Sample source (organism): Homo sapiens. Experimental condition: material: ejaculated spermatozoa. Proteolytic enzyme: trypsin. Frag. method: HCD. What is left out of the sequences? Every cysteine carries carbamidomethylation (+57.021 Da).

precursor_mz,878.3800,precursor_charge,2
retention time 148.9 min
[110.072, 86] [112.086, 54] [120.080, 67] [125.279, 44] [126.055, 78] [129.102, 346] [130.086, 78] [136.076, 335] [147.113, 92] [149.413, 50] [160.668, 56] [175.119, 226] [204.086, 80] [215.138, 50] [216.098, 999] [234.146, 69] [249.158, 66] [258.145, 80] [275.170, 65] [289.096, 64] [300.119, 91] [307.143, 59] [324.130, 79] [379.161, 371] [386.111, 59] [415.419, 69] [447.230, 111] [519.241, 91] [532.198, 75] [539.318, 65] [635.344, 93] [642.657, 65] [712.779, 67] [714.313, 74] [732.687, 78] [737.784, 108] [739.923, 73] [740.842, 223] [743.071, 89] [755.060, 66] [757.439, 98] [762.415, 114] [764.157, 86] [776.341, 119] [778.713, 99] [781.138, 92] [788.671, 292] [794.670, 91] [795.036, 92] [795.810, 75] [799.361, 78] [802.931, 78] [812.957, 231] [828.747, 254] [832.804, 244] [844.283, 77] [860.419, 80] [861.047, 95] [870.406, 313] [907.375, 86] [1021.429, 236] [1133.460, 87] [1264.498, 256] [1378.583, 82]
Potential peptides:
1. TNYINENMEQN(deam)EQK, strong, 85%
2. TNYINENMEQNEQ(deam)K, very weak, 5%
3. TNYINENMEQ(deam)NEQK, very weak, 5%
Too few site-determining ions to place the modification firmly.
Elemental formula: C71H110N20O30S
Error: +2.1 ppm
Protein match: Leucine-rich repeat-containing protein 37B (LRRC37B, Q96QE4)
Protein positions: 873-886
Measured neutral mass: 1754.745 Da
Residues the ladder does not order: T1-N2, N5-E6, E9-Q10, N11-E12
Interpreted peaks, assuming the first: 129.102: y1-18, 130.086: y1-17, 136.076: imm. Y, 147.113: y1, 216.098: b2, 258.145: y2-17, 275.170: y2, 379.161: b3, 519.241: y4, 776.341: y6, 907.375: y7, 1021.429: y8, 1264.498: y10